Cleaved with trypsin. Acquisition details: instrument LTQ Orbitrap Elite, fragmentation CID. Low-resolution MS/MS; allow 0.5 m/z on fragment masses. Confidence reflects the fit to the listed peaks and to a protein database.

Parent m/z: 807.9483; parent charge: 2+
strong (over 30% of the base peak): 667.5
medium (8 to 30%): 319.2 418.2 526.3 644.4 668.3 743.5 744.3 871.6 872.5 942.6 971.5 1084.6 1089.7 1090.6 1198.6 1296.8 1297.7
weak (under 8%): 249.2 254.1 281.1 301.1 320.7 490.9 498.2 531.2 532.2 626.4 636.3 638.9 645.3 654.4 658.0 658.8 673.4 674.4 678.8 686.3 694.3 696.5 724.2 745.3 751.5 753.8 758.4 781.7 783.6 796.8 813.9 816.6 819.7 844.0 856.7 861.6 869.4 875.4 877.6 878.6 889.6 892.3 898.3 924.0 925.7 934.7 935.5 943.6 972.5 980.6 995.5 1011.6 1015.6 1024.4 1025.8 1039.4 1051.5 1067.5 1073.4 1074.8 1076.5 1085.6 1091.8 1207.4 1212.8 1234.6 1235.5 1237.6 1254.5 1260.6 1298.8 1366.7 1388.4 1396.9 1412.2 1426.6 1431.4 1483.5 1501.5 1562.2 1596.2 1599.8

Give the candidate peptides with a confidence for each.
(-17.03)-QGIPFFAQVLLVDGK
Confidence: confident

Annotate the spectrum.
* 319.2 = y3
* 418.2 = y4
* 498.2 = a5
* 526.3 = b5
* 531.2 = y5
* 532.2 = y5 13C
* 626.4 = y6-H2O
* 644.4 = y6
* 667.5 = y12++
* 673.4 = b6
* 743.5 = y7
* 744.3 = b7
* 745.3 = b7 13C
* 871.6 = y8
* 942.6 = y9
* 971.5 = b9
* 972.5 = b9 13C
* 1067.5 = b10-NH3
* 1084.6 = b10
* 1085.6 = b10 13C
* 1089.7 = y10
* 1296.8 = b12
* 1297.7 = b12 13C

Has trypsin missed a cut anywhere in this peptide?
It has none.